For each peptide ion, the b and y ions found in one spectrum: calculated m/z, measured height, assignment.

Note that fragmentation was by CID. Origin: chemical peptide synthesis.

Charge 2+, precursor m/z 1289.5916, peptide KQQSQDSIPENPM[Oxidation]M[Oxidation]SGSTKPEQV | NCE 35
(375.19 1) <y3>;
(385.22 1) <b3>;
(472.24 8) <y4>;
(472.25 8) <b4>;
(600.31 4) <b5>;
(600.34 4) <y5>;
(662.30 1) <y12^2+>;
(701.38 1) <y6>;
(715.34 25) <b6>;
(719.32 1) <y13^2+>;
(750.34 1) <b13^2+>;
(788.41 4) <y7>;
(802.37 4) <b7>;
(832.37 1) <y15^2+>;
(845.44 4) <y8>;
(867.38 1) <b15^2+>;
(888.91 1) <y16^2+>;
(915.45 100) <b8>;
(932.43 5) <y17^2+>;
(932.47 5) <y9>;
(989.93 1) <b18^2+>;
(989.94 1) <y18^2+>;
(1012.51 3) <b9>;
(1053.97 2) <y19^2+>;
(1053.98 2) <b19^2+>;
(1079.50 3) <y10>;
(1102.50 1) <b20^2+>;
(1141.55 17) <b10>;
(1161.51 1) <y21^2+>;
(1167.02 5) <b21^2+>;
(1225.54 50) <y22^2+>;
(1226.54 2) <y11>;
(1231.05 7) <b22^2+>;
(1255.59 26) <b11>

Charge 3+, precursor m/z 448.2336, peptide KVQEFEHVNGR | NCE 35
(175.12 3) <y1>;
(223.13 1) <y4^2+>;
(228.17 4) <b2>;
(232.14 3) <y2>;
(243.14 1) <b4^2+>;
(291.66 25) <y5^2+>;
(346.18 30) <y3>;
(356.18 3) <y6^2+>;
(356.23 3) <b3>;
(381.20 2) <b6^2+>;
(445.25 1) <y4>;
(485.27 14) <b4>;
(494.24 7) <y8^2+>;
(499.26 6) <b8^2+>;
(556.28 1) <b9^2+>;
(558.27 22) <y9^2+>;
(582.31 14) <y5>;
(584.79 2) <b10^2+>;
(607.80 100) <y10^2+>;
(632.34 2) <b5>;
(711.35 4) <y6>;
(761.38 8) <b6>;
(858.42 4) <y7>;
(898.44 2) <b7>;
(987.46 4) <y8>;
(997.51 1) <b8>;
(1111.55 1) <b9>;
(1115.52 1) <y9>;
(1168.57 1) <b10>

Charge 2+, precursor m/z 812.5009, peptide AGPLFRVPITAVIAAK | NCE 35
(289.19 8) <y3>;
(339.20 1) <b4>;
(402.27 11) <y4>;
(419.75 1) <b8^2+>;
(442.28 1) <y9^2+>;
(476.29 2) <b9^2+>;
(486.27 2) <b5>;
(501.34 3) <y5>;
(526.82 12) <b10^2+>;
(562.33 100) <b11^2+>;
(569.87 1) <y11^2+>;
(572.38 3) <y6>;
(611.87 71) <b12^2+>;
(642.37 11) <b6>;
(643.40 4) <y12^2+>;
(668.41 20) <b13^2+>;
(673.42 4) <y7>;
(703.93 10) <b14^2+>;
(739.45 2) <b15^2+>;
(741.44 21) <b7>;
(748.47 4) <y14^2+>;
(776.98 3) <y15^2+>;
(786.51 2) <y8>;
(838.49 1) <b8>;
(883.56 15) <y9>;
(951.58 13) <b9>;
(982.63 7) <y10>;
(1052.63 5) <b10>;
(1123.66 22) <b11>;
(1138.73 2) <y11>;
(1222.73 39) <b12>;
(1285.80 1) <y12>;
(1335.81 29) <b13>;
(1398.88 1) <y13>;
(1406.85 27) <b14>;
(1477.89 19) <b15>;
(1495.94 4) <y14>;
(1552.96 1) <y15>

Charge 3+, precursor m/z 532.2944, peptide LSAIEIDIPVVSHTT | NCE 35
(201.12 24) <b2>;
(221.11 1) <y2>;
(223.11 1) <y4^2+>;
(272.16 4) <b3>;
(322.17 4) <y6^2+>;
(358.17 3) <y3>;
(370.70 40) <y7^2+>;
(385.24 12) <b4>;
(427.24 19) <y8^2+>;
(445.20 9) <y4>;
(484.76 7) <y9^2+>;
(514.29 52) <b5>;
(541.30 3) <y10^2+>;
(544.27 10) <y5>;
(605.82 2) <y11^2+>;
(627.37 11) <b6>;
(643.34 8) <y6>;
(662.36 3) <y12^2+>;
(687.89 22) <b13^2+>;
(697.88 23) <y13^2+>;
(738.41 3) <b14^2+>;
(740.39 46) <y7>;
(741.40 32) <y14^2+>;
(742.40 94) <b7>;
(853.48 1) <y8>;
(855.48 100) <b8>;
(952.53 6) <b9>;
(968.50 3) <y9>;
(1051.60 6) <b10>;
(1150.67 1) <b11>

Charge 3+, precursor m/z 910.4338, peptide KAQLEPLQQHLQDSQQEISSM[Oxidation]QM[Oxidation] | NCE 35
(294.11 3) <y2>;
(328.20 1) <b3>;
(334.19 1) <b6^2+>;
(441.15 6) <y3>;
(441.28 6) <b4>;
(454.76 1) <b8^2+>;
(528.18 7) <y4>;
(570.32 4) <b5>;
(587.32 1) <b10^2+>;
(615.21 20) <y5>;
(643.86 2) <b11^2+>;
(667.38 1) <b6>;
(707.89 6) <b12^2+>;
(728.30 9) <y6>;
(765.41 7) <b13^2+>;
(780.46 2) <b7>;
(808.92 5) <b14^2+>;
(847.36 6) <y14^2+>;
(857.34 7) <y7>;
(872.95 12) <b15^2+>;
(936.98 11) <b16^2+>;
(975.42 2) <y16^2+>;
(985.40 3) <y8>;
(1001.50 22) <b17^2+>;
(1036.58 2) <b9>;
(1058.05 100) <b18^2+>;
(1080.49 9) <y18^2+>;
(1101.56 29) <b19^2+>;
(1113.46 1) <y9>;
(1145.01 12) <y19^2+>;
(1145.08 12) <b20^2+>;
(1173.64 1) <b10>;
(1200.49 2) <y10>;
(1201.55 2) <y20^2+>;
(1218.59 21) <b21^2+>;
(1265.58 2) <y21^2+>;
(1282.62 15) <b22^2+>;
(1286.72 1) <b11>;
(1315.51 2) <y11>;
(1414.78 1) <b12>;
(1443.57 1) <y12>;
(1529.81 1) <b13>;
(1556.66 1) <y13>

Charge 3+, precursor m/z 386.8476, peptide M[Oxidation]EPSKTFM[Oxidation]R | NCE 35
(175.12 1) <y1>;
(235.12 1) <y3^2+>;
(277.09 12) <b2>;
(285.64 2) <y4^2+>;
(295.14 10) <b5^2+>;
(322.15 2) <y2>;
(345.66 1) <b6^2+>;
(349.69 1) <y5^2+>;
(374.14 2) <b3>;
(393.20 2) <y6^2+>;
(441.73 100) <y7^2+>;
(461.17 1) <b4>;
(469.22 2) <y3>;
(506.25 5) <y8^2+>;
(570.27 2) <y4>;
(589.27 1) <b5>;
(690.31 1) <b6>;
(698.37 1) <y5>;
(785.40 1) <y6>;
(882.45 1) <y7>

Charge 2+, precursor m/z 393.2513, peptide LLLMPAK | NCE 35
(147.11 1) <y1>;
(218.15 1) <y2>;
(227.18 41) <b2>;
(280.17 1) <y5^2+>;
(315.20 4) <y3>;
(336.71 1) <y6^2+>;
(340.26 6) <b3>;
(446.24 10) <y4>;
(471.30 2) <b4>;
(559.33 100) <y5>;
(568.35 1) <b5>;
(639.39 1) <b6>;
(672.41 4) <y6>

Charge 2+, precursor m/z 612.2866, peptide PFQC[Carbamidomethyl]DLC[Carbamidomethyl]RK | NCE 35
(245.13 25) <b2>;
(288.67 1) <y4^2+>;
(303.21 12) <y2>;
(346.18 1) <y5^2+>;
(373.19 32) <b3>;
(426.20 3) <y6^2+>;
(463.24 22) <y3>;
(490.23 39) <y7^2+>;
(533.22 8) <b4>;
(539.23 25) <b8^2+>;
(563.76 72) <y8^2+>;
(576.33 91) <y4>;
(648.24 60) <b5>;
(691.36 33) <y5>;
(761.33 8) <b6>;
(851.39 100) <y6>;
(921.36 6) <b7>;
(979.44 74) <y7>;
(1077.46 10) <b8>;
(1126.51 10) <y8>

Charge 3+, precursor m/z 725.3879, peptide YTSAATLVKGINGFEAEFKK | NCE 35
(265.12 4) <b2>;
(275.21 1) <y2>;
(276.16 1) <y4^2+>;
(352.15 1) <b3>;
(376.20 1) <y6^2+>;
(422.28 2) <y3>;
(423.19 1) <b4>;
(468.26 1) <b9^2+>;
(478.25 1) <y8^2+>;
(494.22 3) <b5>;
(496.77 1) <b10^2+>;
(535.27 4) <y9^2+>;
(551.32 3) <y4>;
(553.32 3) <b11^2+>;
(595.27 4) <b6>;
(610.34 3) <b12^2+>;
(620.32 7) <y11^2+>;
(622.36 5) <y5>;
(684.37 8) <y12^2+>;
(708.36 11) <b7>;
(712.38 5) <b14^2+>;
(733.90 4) <y13^2+>;
(751.40 3) <y6>;
(790.45 13) <y14^2+>;
(807.42 4) <b8>;
(812.42 2) <b16^2+>;
(840.97 37) <y15^2+>;
(876.49 31) <y16^2+>;
(876.94 31) <b17^2+>;
(898.47 2) <y7>;
(912.01 17) <y17^2+>;
(935.52 2) <b9>;
(950.48 4) <b18^2+>;
(955.49 100) <y8>;
(955.52 100) <y18^2+>;
(992.54 3) <b10>;
(1006.05 8) <y19^2+>;
(1014.53 4) <b19^2+>;
(1069.53 5) <y9>;
(1105.63 1) <b11>;
(1182.62 1) <y10>;
(1219.67 1) <b12>;
(1239.64 3) <y11>;
(1276.69 1) <b13>;
(1367.73 1) <y12>;
(1623.84 1) <b16>

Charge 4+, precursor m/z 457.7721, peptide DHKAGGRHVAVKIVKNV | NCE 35
(151.41 1) <b4^3+>;
(170.42 1) <b5^3+>;
(180.62 1) <y3^2+>;
(189.43 1) <b6^3+>;
(191.10 1) <b3^2+>;
(226.62 9) <b4^2+>;
(230.15 1) <y4^2+>;
(232.13 11) <y2>;
(241.46 1) <b7^3+>;
(253.09 38) <b2>;
(255.13 2) <b5^2+>;
(267.18 1) <y7^3+>;
(283.64 1) <b6^2+>;
(287.15 24) <b8^3+>;
(320.17 4) <b9^3+>;
(323.89 8) <y9^3+>;
(360.22 19) <y3>;
(361.69 9) <b7^2+>;
(369.57 2) <y10^3+>;
(376.87 6) <b11^3+>;
(381.19 14) <b3>;
(400.27 27) <y7^2+>;
(419.57 86) <b12^3+>;
(421.61 8) <y11^3+>;
(440.61 17) <y12^3+>;
(452.23 1) <b4>;
(459.29 15) <y4>;
(459.62 15) <y13^3+>;
(479.75 8) <b9^2+>;
(485.33 6) <y9^2+>;
(490.29 10) <b14^3+>;
(509.25 5) <b5>;
(553.86 12) <y10^2+>;
(564.80 59) <b11^2+>;
(571.00 100) <b16^3+>;
(572.38 54) <y5>;
(628.85 33) <b12^2+>;
(660.42 1) <y12^2+>;
(685.39 3) <b13^2+>;
(688.93 1) <y13^2+>;
(700.47 11) <y6>;
(722.37 1) <b7>;
(724.45 4) <y14^2+>;
(734.93 4) <b14^2+>;
(788.49 1) <y15^2+>;
(799.54 3) <y7>;
(859.43 1) <b8>;
(870.58 1) <y8>;
(958.50 1) <b9>;
(969.65 1) <y9>;
(1029.53 1) <b10>;
(1106.70 1) <y10>;
(1128.60 1) <b11>;
(1256.70 1) <b12>

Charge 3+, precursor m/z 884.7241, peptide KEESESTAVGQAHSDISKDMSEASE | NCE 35
(258.14 1) <b2>;
(302.13 1) <b5^2+>;
(306.13 2) <y3>;
(345.65 1) <b6^2+>;
(387.19 3) <b3>;
(396.17 1) <b7^2+>;
(431.69 2) <b8^2+>;
(435.17 2) <y4>;
(474.22 1) <b4>;
(481.23 2) <b9^2+>;
(492.20 1) <y9^2+>;
(522.20 3) <y5>;
(573.77 4) <b11^2+>;
(603.26 4) <b5>;
(606.26 1) <y11^2+>;
(609.29 4) <b12^2+>;
(653.24 4) <y6>;
(677.82 21) <b13^2+>;
(690.29 8) <b6>;
(718.30 15) <y13^2+>;
(721.33 17) <b14^2+>;
(753.82 5) <y14^2+>;
(768.27 7) <y7>;
(778.84 38) <b15^2+>;
(791.34 13) <b7>;
(817.85 8) <y15^2+>;
(835.39 100) <b16^2+>;
(846.36 10) <y16^2+>;
(862.38 18) <b8>;
(878.90 1) <b17^2+>;
(895.90 1) <y17^2+>;
(896.37 9) <y8>;
(931.42 7) <y18^2+>;
(942.95 5) <b18^2+>;
(961.45 22) <b9>;
(981.94 5) <y19^2+>;
(983.40 24) <y9>;
(1000.46 23) <b19^2+>;
(1018.47 4) <b10>;
(1025.46 18) <y20^2+>;
(1065.98 8) <b20^2+>;
(1089.98 3) <y21^2+>;
(1096.48 13) <y10>;
(1109.50 17) <b21^2+>;
(1133.49 16) <y22^2+>;
(1146.53 8) <b11>;
(1174.02 23) <b22^2+>;
(1198.01 24) <y23^2+>;
(1209.54 22) <b23^2+>;
(1211.51 10) <y11>;
(1217.56 14) <b12>;
(1262.54 39) <y24^2+>;
(1298.54 12) <y12>;
(1354.62 2) <b13>;
(1435.60 5) <y13>;
(1441.66 1) <b14>;
(1506.64 3) <y14>;
(1556.68 1) <b15>;
(1634.70 1) <y15>;
(1669.77 1) <b16>;
(1691.72 2) <y16>;
(1756.80 1) <b17>;
(1790.79 1) <y17>;
(1861.82 1) <y18>

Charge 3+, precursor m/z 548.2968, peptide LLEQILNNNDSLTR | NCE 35
(175.12 1) <y1>;
(195.13 2) <y3^2+>;
(227.18 26) <b2>;
(238.65 1) <y4^2+>;
(276.17 4) <y2>;
(296.16 1) <y5^2+>;
(353.18 6) <y6^2+>;
(356.22 15) <b3>;
(389.25 16) <y3>;
(410.20 14) <y7^2+>;
(467.22 52) <y8^2+>;
(476.28 38) <y4>;
(484.28 36) <b4>;
(523.76 48) <y9^2+>;
(580.31 31) <y10^2+>;
(591.31 34) <y5>;
(597.36 78) <b5>;
(644.34 24) <y11^2+>;
(705.35 16) <y6>;
(708.86 100) <y12^2+>;
(710.44 73) <b6>;
(765.40 15) <y13^2+>;
(819.40 8) <y7>;
(824.49 10) <b7>;
(933.44 9) <y8>;
(938.53 5) <b8>;
(1046.52 1) <y9>;
(1052.57 1) <b9>;
(1167.60 1) <b10>

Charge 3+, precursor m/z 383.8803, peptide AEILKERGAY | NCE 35
(182.08 4) <y1>;
(201.09 13) <b2>;
(253.12 1) <y2>;
(278.18 1) <b5^2+>;
(298.15 1) <y5^2+>;
(310.14 1) <y3>;
(314.17 2) <b3>;
(342.70 1) <b6^2+>;
(362.19 2) <y6^2+>;
(418.73 11) <y7^2+>;
(420.75 1) <b7^2+>;
(427.26 1) <b4>;
(449.26 1) <b8^2+>;
(466.24 1) <y4>;
(475.28 100) <y8^2+>;
(484.78 2) <b9^2+>;
(539.80 8) <y9^2+>;
(555.35 1) <b5>;
(595.28 1) <y5>;
(723.38 1) <y6>;
(836.46 1) <y7>;
(840.49 1) <b7>